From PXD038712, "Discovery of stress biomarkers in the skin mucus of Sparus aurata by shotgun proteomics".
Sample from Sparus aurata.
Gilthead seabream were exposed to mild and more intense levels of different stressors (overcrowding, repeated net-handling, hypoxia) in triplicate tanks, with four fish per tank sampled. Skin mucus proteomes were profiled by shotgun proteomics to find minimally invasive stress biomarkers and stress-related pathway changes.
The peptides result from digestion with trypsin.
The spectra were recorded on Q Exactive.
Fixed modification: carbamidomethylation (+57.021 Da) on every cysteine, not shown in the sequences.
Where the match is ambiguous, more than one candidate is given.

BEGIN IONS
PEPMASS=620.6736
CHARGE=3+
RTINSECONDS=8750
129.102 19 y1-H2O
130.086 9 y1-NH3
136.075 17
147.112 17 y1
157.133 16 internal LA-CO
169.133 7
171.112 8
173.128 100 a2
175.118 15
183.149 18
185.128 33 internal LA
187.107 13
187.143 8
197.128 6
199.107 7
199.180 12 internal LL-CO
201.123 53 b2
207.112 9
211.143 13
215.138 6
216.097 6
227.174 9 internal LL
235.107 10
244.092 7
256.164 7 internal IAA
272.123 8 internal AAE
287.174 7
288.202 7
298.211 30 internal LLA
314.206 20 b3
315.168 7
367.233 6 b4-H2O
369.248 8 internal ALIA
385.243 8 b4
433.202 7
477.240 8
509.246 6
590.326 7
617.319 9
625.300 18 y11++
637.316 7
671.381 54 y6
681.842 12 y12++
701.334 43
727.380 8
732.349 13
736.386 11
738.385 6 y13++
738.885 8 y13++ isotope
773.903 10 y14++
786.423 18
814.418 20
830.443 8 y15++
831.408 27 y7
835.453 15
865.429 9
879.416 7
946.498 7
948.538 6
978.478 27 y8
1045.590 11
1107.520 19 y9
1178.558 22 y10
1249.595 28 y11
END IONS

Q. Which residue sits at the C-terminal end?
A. Lysine [K].

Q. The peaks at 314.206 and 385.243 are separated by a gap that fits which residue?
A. The residue mass of alanine (A) is 71.037, which matches the gap of 71.037.

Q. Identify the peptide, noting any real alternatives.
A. SLLALIAAEFCPSSRPK
Probability: 99%
Also possible: -